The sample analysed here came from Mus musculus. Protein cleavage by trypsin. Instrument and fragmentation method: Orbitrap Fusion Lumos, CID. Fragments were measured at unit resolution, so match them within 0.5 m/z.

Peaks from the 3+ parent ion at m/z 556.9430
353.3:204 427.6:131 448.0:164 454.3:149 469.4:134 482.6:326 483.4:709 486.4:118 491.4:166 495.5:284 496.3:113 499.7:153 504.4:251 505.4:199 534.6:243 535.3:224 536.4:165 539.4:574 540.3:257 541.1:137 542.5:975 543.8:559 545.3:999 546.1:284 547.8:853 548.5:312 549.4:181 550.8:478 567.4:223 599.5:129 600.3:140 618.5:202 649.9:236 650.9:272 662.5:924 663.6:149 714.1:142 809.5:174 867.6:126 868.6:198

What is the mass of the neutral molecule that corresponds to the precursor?
With 1.00728 as the proton mass, (m/z − 1.00728) × 3 = 1667.807 Da.

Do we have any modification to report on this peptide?
The answer is yes: oxidation on M6.

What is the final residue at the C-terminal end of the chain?
Lysine, i.e. K.

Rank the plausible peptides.
EIQTIM[Oxidation]QFGDTEIK (firm)

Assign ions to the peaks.
y9(2+) 542.5; y6 662.5; b8(2+) 504.4; y11(2+) 649.9; b5-H2O 567.4; b3-H2O 353.3; y7 809.5; y6 13C 663.6; b4-H2O 454.3; y12(2+) 714.1; y8(2+) 469.4; y10(2+) 599.5

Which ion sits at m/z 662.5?
The peak at m/z 662.5 is y6: the last 6 residues (GDTEIK), charge 1+.

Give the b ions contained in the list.
b8.